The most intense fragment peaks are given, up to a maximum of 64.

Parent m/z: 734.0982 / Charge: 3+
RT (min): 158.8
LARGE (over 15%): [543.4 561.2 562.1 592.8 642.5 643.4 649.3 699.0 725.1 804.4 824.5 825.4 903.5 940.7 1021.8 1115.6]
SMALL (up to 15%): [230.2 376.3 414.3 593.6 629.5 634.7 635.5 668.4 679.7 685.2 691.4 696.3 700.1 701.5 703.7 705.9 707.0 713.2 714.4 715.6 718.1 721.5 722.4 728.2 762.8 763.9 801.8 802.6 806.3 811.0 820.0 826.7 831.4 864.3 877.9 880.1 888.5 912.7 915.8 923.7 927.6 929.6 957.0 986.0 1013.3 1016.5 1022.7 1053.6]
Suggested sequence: (+229.16)-LVK(+229.16)GNDVLVIEC(+57.02)NLR - confident
Modifications: a TMT 6/10/11-plex tag on the N-terminus, a TMT 6/10/11-plex tag on K3 and carbamidomethylation on C12; Calculated monoisotopic mass: 2199.2815 Da; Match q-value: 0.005; Protein match: Carbamoyl-phosphate synthase [ammonia], mitochondrial (Cps1, P07756); Taxon: Rattus norvegicus; Termini: one end was not made by the enzyme; Order taken from the database: G4-D6, C12-N13, L14-R15
Peaks accounted for: 414.3 = a2; 543.4 = b6²⁺; 592.8 = b7²⁺; 649.3 = b8²⁺; 691.4 = y5; 699.0 = b9²⁺; 701.5 = y12²⁺; 728.2 = precursor-H2O³⁺; 804.4 = y6; 811.0 = b11-H2O²⁺; 820.0 = b11²⁺; 880.1 = y13²⁺; 903.5 = y7; 929.6 = y14²⁺; 957.0 = b13²⁺; 1016.5 = y8; 1115.6 = y9

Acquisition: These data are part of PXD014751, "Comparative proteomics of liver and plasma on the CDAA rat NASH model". The sample originates from Rattus norvegicus. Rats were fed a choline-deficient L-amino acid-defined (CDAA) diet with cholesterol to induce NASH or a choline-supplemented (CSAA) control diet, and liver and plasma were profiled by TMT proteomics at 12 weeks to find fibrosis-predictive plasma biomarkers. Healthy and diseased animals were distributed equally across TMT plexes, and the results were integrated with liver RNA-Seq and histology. Sample conditions: strain: Han Wistar (RjHan:WI); time: 12 weeks on diet; diet: CDAA and CSAA animals mixed in one TMT plex. Proteins were subjected to digestion with trypsin. Acquisition details: instrument Orbitrap Fusion Lumos, fragmentation CID. Low-resolution MS/MS; allow 0.5 m/z on fragment masses.